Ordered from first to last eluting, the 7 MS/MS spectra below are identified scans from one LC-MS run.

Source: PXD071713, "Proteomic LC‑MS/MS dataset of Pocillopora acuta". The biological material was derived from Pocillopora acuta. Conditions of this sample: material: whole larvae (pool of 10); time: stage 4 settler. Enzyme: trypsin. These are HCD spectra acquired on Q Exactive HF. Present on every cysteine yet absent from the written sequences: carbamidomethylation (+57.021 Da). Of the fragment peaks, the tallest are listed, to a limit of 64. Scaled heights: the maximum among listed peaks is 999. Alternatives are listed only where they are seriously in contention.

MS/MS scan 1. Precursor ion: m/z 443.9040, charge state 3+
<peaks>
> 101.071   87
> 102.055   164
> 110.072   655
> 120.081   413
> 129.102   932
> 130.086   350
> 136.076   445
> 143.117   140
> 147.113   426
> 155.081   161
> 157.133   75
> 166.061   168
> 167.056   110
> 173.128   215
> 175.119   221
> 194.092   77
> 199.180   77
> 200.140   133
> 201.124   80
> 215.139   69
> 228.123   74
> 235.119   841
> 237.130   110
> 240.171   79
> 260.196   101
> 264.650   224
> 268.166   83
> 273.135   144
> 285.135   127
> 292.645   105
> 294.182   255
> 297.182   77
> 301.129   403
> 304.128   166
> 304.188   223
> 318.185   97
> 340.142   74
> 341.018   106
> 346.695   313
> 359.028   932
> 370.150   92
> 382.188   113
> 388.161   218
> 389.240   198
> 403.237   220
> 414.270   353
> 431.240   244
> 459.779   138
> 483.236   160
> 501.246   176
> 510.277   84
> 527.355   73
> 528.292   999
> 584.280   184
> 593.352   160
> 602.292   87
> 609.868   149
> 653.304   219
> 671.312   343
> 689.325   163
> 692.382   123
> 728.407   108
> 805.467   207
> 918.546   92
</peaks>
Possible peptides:
1. HYSITSIPHFK - 0.99
Mods: none
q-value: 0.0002
Measured neutral mass: 1328.690 Da
Order taken from the database: H1-Y2
Ions assigned: y1 = 147.113, y2 = 294.182, y3 = 431.240, y4 = 528.292, y4^2 = 264.650, y6 = 728.407, b2 = 301.129, b3 = 388.161, b4 = 501.246, b5 = 602.292, b6 = 689.325, y1-H2O = 129.102, y1-NH3 = 130.086, b3-H2O = 370.150, b4-H2O = 483.236, b5-H2O = 584.280, b5-H2O^2 = 292.645, b6-H2O = 671.312, a2 = 273.135, internal SI-CO = 173.128, internal SI = 201.124, internal IT = 215.139, internal PH = 235.119, internal HF = 285.135, internal PHF = 382.188, imm(H) = 110.072, imm(F) = 120.081, imm(Y) = 136.076
Probably mixed in: ILRDHGIIPGIK [z=3] - y2 = 260.196, y4 = 414.270, y5 = 527.355, b6 = 692.382, b7 = 805.467, b8 = 918.546

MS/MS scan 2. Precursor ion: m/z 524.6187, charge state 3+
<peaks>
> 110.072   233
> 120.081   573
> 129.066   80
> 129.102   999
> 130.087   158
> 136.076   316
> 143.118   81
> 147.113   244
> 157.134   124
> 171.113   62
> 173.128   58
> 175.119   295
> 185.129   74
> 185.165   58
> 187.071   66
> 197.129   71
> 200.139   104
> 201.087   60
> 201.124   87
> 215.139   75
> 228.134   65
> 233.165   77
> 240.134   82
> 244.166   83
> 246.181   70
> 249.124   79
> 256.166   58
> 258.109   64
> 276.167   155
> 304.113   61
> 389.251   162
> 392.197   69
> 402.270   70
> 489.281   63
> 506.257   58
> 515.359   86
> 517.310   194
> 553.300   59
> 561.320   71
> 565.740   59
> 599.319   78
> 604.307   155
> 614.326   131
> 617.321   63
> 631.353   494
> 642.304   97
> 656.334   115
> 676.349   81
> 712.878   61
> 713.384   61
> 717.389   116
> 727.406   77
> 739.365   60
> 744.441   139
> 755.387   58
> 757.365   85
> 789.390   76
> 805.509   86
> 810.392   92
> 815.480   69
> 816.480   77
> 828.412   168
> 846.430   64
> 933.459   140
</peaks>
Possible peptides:
1. EKAELGEALNQITR - 0.99
Mods: none
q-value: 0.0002
Source protein: Rootletin-like coiled-coil domain-containing protein (pdam_00009995, A0A3M6V0K0)
Measured neutral mass: 1570.834 Da
Order taken from the database: E1-E7
Ions assigned: y1 = 175.119, y2 = 276.167, y3 = 389.251, y4 = 517.310, y5 = 631.353, y6 = 744.441, y7 = 815.480, b8 = 828.412, y5-NH3 = 614.326, y6-NH3 = 727.406, y13-NH3^2 = 713.384, b2-H2O = 240.134, b5-H2O = 553.300, b7-H2O = 739.365, b8-H2O = 810.392, internal GEA = 258.109
Probably mixed in: KTADLLSELDDAKR [z=3] - y4 = 489.281, y5 = 604.307, y6 = 717.389, y7 = 846.430, y8 = 933.459

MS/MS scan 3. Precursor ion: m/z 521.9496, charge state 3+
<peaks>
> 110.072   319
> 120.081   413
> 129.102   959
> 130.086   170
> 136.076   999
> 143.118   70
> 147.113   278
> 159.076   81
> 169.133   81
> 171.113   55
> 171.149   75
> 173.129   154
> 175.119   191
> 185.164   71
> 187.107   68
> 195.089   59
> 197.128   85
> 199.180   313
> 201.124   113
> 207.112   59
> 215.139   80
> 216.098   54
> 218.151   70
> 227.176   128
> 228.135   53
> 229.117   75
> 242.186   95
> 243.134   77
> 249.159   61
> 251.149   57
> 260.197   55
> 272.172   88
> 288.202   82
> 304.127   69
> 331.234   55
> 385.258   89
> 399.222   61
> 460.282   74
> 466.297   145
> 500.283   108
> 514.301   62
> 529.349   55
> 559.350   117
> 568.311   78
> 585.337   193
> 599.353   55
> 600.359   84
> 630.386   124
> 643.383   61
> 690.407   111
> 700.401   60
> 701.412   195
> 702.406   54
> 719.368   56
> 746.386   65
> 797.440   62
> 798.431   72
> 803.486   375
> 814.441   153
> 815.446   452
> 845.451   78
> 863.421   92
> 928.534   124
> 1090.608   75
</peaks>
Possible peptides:
1. KSALNAYDAAVEIAK - 0.99
Mods: none
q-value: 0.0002
Measured neutral mass: 1562.827 Da
Order taken from the database: K1-N5, Y7-D8
Ions assigned: y1 = 147.113, y2 = 218.151, y3 = 331.234, y4 = 460.282, y5 = 559.350, y6 = 630.386, y7 = 701.412, b5 = 514.301, b6 = 585.337, b8 = 863.421, y1-H2O = 129.102, y1-NH3 = 130.086, y2-NH3 = 201.124, y8-H2O = 798.431, b6-NH3 = 568.311, imm(Y) = 136.076

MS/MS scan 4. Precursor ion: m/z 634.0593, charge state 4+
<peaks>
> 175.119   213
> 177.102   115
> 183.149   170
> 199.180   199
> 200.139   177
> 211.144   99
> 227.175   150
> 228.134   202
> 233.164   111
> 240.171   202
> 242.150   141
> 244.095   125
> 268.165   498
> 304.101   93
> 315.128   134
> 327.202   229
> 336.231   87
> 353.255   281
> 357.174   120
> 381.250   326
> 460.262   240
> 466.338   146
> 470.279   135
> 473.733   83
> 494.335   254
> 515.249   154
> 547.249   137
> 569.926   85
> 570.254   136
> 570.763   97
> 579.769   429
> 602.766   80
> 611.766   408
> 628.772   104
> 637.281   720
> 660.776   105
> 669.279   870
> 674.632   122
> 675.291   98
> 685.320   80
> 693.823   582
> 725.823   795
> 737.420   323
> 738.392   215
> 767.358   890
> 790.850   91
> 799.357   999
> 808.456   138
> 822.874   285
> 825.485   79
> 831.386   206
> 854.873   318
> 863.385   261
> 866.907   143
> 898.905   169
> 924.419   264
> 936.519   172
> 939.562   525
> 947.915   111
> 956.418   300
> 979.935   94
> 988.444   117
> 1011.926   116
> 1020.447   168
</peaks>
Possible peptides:
1. GPILLQDAQFLDEM[Oxidation]SHFDRER - 0.99
Mods: oxidation on M14
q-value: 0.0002
Measured neutral mass: 2532.208 Da
Order taken from the database: G1-I3, S15-D18, R19-E20
Ions assigned: y1 = 175.119, y3 = 460.262, y7^2 = 473.733, y8^2 = 547.249, y9^2 = 611.766, y10^2 = 669.279, y11^2 = 725.823, y12^2 = 799.357, y13^2 = 863.385, y14^2 = 898.905, y15^2 = 956.418, y16^2 = 1020.447, b3 = 268.165, b4 = 381.250, b5 = 494.335, b7 = 737.420, b8 = 808.456, b9 = 936.519, y8-CH4SO^2 = 515.249, y9-CH4SO^2 = 579.769, y9-H2O^2 = 602.766, y10-CH4SO^2 = 637.281, y11-CH4SO^2 = 693.823, y12-CH4SO^2 = 767.358, y12-NH3^2 = 790.850, y13-CH4SO^2 = 831.386, y13-NH3^2 = 854.873, y14-CH4SO^2 = 866.907, y15-CH4SO^2 = 924.419, y16-CH4SO^2 = 988.444, y16-NH3^2 = 1011.926, a3 = 240.171, a4 = 353.255, a5 = 466.338, internal PI-CO = 183.149, internal IL-CO = 199.180, internal PI = 211.144, internal IL = 227.175, internal LQ = 242.150, internal QD = 244.095, internal QDA = 315.128, internal LQD = 357.174

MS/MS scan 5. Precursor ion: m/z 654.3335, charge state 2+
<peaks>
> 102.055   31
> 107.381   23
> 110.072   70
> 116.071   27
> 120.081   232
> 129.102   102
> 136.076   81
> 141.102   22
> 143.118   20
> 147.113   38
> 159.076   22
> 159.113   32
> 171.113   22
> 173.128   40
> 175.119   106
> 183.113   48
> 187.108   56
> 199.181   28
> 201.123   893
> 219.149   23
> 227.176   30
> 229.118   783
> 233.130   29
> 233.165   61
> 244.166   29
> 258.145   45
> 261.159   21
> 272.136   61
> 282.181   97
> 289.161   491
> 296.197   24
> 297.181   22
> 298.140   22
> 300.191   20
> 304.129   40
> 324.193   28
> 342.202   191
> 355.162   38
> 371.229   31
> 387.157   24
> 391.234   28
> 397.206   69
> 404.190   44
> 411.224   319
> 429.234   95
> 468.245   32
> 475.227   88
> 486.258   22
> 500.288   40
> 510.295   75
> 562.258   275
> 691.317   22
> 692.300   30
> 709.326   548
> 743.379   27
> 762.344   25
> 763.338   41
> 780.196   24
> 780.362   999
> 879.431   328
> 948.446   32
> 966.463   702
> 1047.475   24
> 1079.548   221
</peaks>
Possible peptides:
1. DILSVAFSADNR - 0.99
Mods: none
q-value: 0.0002
Source protein: Small ribosomal subunit protein RACK1 (pdam_00018642, A0A3M6UDV1)
Measured neutral mass: 1306.652 Da
Order taken from the database: D1-I2
Ions assigned: y1 = 175.119, y2 = 289.161, y3 = 404.190, y4 = 475.227, y5 = 562.258, y6 = 709.326, y7 = 780.362, y8 = 879.431, y9 = 966.463, y10 = 1079.548, b2 = 229.118, b3 = 342.202, b4 = 429.234, y2-NH3 = 272.136, y6-H2O = 691.317, y6-NH3 = 692.300, y7-NH3 = 763.338, y9-H2O = 948.446, b3-H2O = 324.193, b4-H2O = 411.224, b5-H2O = 510.295, a2 = 201.123, internal VA-CO = 143.118, internal SA = 159.076, internal SV-CO = 159.113, internal VA = 171.113, internal SV = 187.108, internal IL-CO = 199.181, internal IL = 227.176, internal SVA = 258.145, internal LSV-H2O = 282.181, internal LSV = 300.191, internal LSVA = 371.229, imm(F) = 120.081

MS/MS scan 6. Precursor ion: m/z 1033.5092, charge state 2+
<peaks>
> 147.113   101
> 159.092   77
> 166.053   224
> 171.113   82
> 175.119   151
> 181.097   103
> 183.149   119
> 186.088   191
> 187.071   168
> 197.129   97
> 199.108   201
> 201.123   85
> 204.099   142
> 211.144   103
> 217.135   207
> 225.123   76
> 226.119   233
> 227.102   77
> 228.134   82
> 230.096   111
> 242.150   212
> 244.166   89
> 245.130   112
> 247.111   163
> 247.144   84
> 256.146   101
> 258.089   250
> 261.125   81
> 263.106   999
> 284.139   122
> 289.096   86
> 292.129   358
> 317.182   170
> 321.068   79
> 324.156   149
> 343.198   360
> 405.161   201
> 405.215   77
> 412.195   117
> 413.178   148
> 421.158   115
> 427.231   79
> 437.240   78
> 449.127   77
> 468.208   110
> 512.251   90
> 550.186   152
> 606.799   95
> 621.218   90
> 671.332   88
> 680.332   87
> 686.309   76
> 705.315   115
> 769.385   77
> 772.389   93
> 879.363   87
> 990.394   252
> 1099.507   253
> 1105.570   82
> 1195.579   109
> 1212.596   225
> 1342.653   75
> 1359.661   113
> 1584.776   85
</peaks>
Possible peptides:
1. TGNGVGAEINADIFVYQLQG - 0.90
Mods: none
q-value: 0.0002
Measured neutral mass: 2065.004 Da
Order taken from the database: T1-E8, I9-D12, V15-Q17, Q19-G20
Ions assigned: y2 = 204.099, y3 = 317.182, b8 = 686.309, b12 = 1099.507, b13 = 1212.596, b14 = 1359.661, y2-H2O = 186.088, y2-NH3 = 187.071, y4-H2O = 427.231, b13-NH3 = 1195.579, a3 = 245.130

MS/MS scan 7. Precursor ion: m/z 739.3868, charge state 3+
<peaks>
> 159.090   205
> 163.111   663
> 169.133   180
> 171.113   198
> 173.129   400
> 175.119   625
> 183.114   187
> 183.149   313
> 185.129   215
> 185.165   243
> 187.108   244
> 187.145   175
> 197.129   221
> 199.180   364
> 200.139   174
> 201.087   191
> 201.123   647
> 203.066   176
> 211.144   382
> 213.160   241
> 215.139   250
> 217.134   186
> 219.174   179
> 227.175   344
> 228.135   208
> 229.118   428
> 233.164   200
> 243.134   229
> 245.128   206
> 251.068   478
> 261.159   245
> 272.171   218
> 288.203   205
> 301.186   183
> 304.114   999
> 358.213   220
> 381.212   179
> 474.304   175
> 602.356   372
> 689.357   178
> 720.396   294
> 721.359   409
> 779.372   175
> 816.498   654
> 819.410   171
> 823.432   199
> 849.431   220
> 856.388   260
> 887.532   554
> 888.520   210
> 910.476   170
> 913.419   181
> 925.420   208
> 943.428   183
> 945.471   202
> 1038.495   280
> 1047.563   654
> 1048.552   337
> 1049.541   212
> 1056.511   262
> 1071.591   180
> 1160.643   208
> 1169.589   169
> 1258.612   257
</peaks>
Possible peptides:
1. AQYHDLQSLLCATLQSVLR - 0.99
Mods: only the fixed ones
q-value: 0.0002
Measured neutral mass: 2215.139 Da
Order taken from the database: A1-Q7, T13-L14, S16-V17
Ions assigned: y1 = 175.119, y2 = 288.203, y4 = 474.304, y5 = 602.356, y7 = 816.498, y8 = 887.532, y9 = 1047.563, y10 = 1160.643, b7 = 856.388, b8 = 943.428, b9 = 1056.511, b10 = 1169.589, b8-H2O = 925.420, b9-H2O = 1038.495